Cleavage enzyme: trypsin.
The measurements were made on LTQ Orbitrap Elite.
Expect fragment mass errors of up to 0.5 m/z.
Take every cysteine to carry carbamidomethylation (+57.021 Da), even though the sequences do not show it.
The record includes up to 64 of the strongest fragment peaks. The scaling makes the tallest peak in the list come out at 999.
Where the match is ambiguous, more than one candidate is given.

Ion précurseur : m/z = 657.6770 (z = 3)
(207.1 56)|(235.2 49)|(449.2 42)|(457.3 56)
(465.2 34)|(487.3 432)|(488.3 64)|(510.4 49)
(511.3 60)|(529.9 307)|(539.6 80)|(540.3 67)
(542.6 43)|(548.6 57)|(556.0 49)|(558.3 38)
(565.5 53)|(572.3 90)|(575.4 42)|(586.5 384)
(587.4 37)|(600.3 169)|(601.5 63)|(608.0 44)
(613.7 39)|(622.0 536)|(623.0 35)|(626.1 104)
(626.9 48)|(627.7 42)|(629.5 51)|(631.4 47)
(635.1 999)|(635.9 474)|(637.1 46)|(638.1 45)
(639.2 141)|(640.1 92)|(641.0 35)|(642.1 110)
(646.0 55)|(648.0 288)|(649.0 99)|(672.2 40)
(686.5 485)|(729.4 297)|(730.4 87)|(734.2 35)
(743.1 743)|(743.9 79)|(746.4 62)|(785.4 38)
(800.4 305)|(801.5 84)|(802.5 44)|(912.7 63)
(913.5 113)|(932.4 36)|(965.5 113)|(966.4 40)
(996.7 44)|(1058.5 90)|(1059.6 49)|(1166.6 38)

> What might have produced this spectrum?
ISRPPASGYEIAELPNEK (confidence 99%)

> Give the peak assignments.
465.2 = b9^2; 487.3 = y4; 488.3 = y4 M+1; 529.9 = b10^2; 586.5 = b11^2; 600.3 = y5; 601.5 = y5 M+1; 622.0 = b12^2; 686.5 = b13^2; 729.4 = y6; 730.4 = y6 M+1; 743.1 = b14^2; 800.4 = y7; 801.5 = y7 M+1; 913.5 = y8; 1058.5 = b10; 1059.6 = b10 M+1

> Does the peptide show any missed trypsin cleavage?
It has none.

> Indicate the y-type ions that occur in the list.
y4, y5, y6, y7 and y8.

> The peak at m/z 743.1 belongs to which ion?
The peak at m/z 743.1 comes from b14^2, that is, the first 14 residues (ISRPPASGYEIAEL), charge 2+.

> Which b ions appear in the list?
b9, b10, b11, b12, b13 and b14.